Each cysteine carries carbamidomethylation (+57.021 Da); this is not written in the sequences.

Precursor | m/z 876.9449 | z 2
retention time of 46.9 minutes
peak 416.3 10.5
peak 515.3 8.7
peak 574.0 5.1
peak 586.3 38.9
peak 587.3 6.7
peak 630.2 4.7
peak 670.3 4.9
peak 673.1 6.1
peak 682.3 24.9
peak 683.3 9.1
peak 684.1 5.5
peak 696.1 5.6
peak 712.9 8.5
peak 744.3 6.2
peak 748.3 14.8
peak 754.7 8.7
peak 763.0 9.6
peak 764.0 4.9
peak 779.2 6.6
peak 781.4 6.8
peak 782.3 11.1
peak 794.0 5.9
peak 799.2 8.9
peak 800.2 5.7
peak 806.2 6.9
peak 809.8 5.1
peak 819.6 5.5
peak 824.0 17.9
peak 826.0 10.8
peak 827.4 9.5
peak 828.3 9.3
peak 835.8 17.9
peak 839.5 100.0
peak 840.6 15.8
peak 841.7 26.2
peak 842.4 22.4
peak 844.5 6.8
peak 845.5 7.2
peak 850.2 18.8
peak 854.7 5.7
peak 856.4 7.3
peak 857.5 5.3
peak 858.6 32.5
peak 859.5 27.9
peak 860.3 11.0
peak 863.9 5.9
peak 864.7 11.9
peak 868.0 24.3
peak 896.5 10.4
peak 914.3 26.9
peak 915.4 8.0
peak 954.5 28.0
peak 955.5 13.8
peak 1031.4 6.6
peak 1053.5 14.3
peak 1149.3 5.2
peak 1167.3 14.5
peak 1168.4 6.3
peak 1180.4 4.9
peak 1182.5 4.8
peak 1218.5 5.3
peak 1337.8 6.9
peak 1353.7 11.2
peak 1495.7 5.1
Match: EQAAGNEVDPGVAVQIR 99%
Modified residues: none
Theoretical neutral mass: 1751.8802 Da
Share of listed intensity explained: 51%
Bond coverage: 10 of 16
Neutral mass: 1751.875 Da
Marked peaks: y3 = 416.3, y4 = 515.3, y5 = 586.3, y5 13C = 587.3, b7-H2O = 682.3, y14++ = 712.9, y15++ = 748.3, b8-H2O = 781.4, b8-NH3 = 782.3, b8 = 799.2, b8 13C = 800.2, y8 = 839.5, y8 13C = 840.6, precursor-H2O++ = 868.0, b9 = 914.3, b9 13C = 915.4, y9 = 954.5, y9 13C = 955.5, y10 = 1053.5, b12 = 1167.3, b12 13C = 1168.4, y11 = 1182.5, y13 = 1353.7, y15 = 1495.7

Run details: Protein digestion was performed with trypsin. The fragmentation method was CID. Fragment tolerance: 0.5 m/z.